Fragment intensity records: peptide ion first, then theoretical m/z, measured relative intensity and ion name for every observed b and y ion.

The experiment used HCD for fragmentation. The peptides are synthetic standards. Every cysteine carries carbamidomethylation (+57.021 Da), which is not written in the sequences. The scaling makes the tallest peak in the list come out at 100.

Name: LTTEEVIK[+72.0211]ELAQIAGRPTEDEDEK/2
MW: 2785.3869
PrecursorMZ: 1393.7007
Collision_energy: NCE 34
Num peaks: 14
147.113 40 y1
215.139 29 b2
276.155 69 y2
520.225 30 y4
574.272 71 b5
635.252 22 y5
673.340 100 b6
962.395 48 y8
1175.517 39 y10
1246.555 77 y11
1359.639 48 y12
1558.734 61 y14
1671.818 27 y15
1800.861 23 y16

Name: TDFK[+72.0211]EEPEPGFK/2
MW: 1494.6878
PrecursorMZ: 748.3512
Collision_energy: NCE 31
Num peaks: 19
147.113 25 y1
217.082 38 b2
294.181 5 y2
351.203 9 y3
364.150 7 b3
402.200 3 y7²⁺
448.255 100 y4
564.266 5 b4
566.780 7 y9²⁺
577.298 7 y5
640.314 10 y10²⁺
674.351 47 y6
693.309 3 b5
803.393 18 y7
822.352 7 b6
932.436 40 y8
1048.447 2 b8
1132.552 14 y9
1279.620 7 y10

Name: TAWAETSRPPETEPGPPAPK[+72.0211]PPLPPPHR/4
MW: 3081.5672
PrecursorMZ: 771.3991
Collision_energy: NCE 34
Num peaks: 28
173.092 9 b2
175.119 16 y1
253.645 3 y4²⁺
302.172 14 y5²⁺
358.714 2 y6²⁺
359.171 9 b3
407.240 5 y7²⁺
430.208 5 b4
452.220 4 b8²⁺
455.767 57 y8²⁺
506.283 7 y4
559.251 2 b5
603.336 55 y5
604.351 20 y10²⁺
660.299 2 b6
716.420 5 y6
736.922 10 y13²⁺
813.473 30 y7
813.959 3 y15²⁺
903.432 30 b8
910.526 100 y8
1110.642 4 y9
1207.695 23 y10
1240.626 5 b23²⁺
1375.784 6 y12
1456.670 22 b13
1610.745 6 b15
1875.887 2 b18

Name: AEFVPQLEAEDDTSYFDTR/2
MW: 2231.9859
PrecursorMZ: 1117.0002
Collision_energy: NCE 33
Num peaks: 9
175.119 15 y1
201.087 100 b2
276.167 92 y2
348.155 83 b3
701.325 9 y5
889.405 17 y7
1004.432 11 y8
1319.539 20 y11
1448.581 14 y12

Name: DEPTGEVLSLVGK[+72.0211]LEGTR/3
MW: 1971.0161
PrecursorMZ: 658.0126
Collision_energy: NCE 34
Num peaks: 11
175.119 45 y1
245.077 21 b2
276.167 11 y2
333.188 19 y3
462.231 29 y4
575.315 31 y5
775.431 11 y6
832.452 100 y7
864.481 13 y16²⁺
931.521 39 y8
1131.637 22 y10

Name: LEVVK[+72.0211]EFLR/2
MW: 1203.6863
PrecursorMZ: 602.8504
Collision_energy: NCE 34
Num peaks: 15
175.119 32 y1
243.134 98 b2
288.203 8 y2
342.202 19 b3
382.719 6 y5²⁺
432.253 6 y6²⁺
435.271 17 y3
441.271 2 b4
481.787 2 y7²⁺
546.308 3 y8²⁺
564.314 33 y4
764.430 93 y5
863.499 84 y6
962.567 100 y7
1091.609 26 y8

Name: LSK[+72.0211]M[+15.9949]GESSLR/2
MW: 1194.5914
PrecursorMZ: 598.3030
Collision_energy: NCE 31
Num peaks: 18
175.119 100 y1
201.123 50 b2
288.203 10 y2
367.673 3 b6²⁺
375.235 23 y3
398.187 4 y7²⁺
401.239 26 b3
411.189 1 b7²⁺
462.267 59 y4
541.761 4 y9²⁺
548.275 3 b4
591.310 33 y5
605.296 7 b5
648.331 73 y6
734.339 1 b6
795.367 30 y7
908.403 4 b8
995.483 11 y8

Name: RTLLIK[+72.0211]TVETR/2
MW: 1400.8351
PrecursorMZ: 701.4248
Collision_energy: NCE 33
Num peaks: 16
175.119 42 y1
276.167 100 y2
484.324 5 b4
504.278 3 y4
597.408 11 b5
605.325 4 y5
797.524 8 b6
805.441 12 y6
898.572 12 b7
918.525 10 y7
997.640 12 b8
1031.609 9 y8
1126.683 72 b9
1144.694 14 y9
1227.731 9 b10
1245.741 27 y10

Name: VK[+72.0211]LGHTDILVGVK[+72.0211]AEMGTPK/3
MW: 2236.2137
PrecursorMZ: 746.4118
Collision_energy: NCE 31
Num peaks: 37
147.113 36 y1
244.166 100 y2
300.192 29 b2
345.213 26 y3
354.706 5 b6²⁺
402.235 20 y4
412.219 63 b7²⁺
413.276 2 b3
467.239 47 y8²⁺
468.761 47 b8²⁺
516.773 10 y9²⁺
525.303 17 b9²⁺
533.275 34 y5
545.284 15 y10²⁺
603.348 10 b11²⁺
607.356 9 b5
652.882 6 b12²⁺
662.318 24 y6
708.404 14 b6
733.355 89 y7
788.459 6 b14²⁺
823.431 42 b7
884.469 3 y16²⁺
912.980 1 y17²⁺
918.500 10 b16²⁺
933.471 57 y8
936.515 100 b8
1032.539 44 y9
1049.599 85 b9
1089.561 94 y10
1148.667 31 b10
1188.629 29 y11
1205.689 22 b11
1301.713 3 y12
1304.757 18 b12
1504.873 1 b13
1704.953 2 b15

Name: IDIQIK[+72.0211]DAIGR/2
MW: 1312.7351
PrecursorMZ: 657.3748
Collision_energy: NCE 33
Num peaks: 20
175.119 13 y1
229.118 39 b2
232.140 24 y2
342.202 16 b3
345.224 7 y3
366.206 4 y6²⁺
416.262 32 y4
422.748 4 y7²⁺
470.261 17 b4
486.777 3 y8²⁺
531.289 41 y5
543.319 2 y9²⁺
583.345 4 b5
731.405 94 y6
783.461 1 b6
844.489 100 y7
969.525 1 b8
972.547 56 y8
1085.631 20 y9
1200.658 25 y10

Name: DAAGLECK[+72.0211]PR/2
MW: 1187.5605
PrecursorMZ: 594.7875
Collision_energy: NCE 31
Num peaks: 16
175.119 19 y1
187.071 100 b2
258.108 26 b3
272.172 40 y2
315.130 47 b4
428.214 9 b5
466.237 10 y7²⁺
472.288 18 y3
501.755 3 y8²⁺
507.732 5 b9²⁺
557.257 3 b6
632.318 1 y4
761.361 1 y5
874.445 2 y6
931.467 30 y7
1002.504 1 y8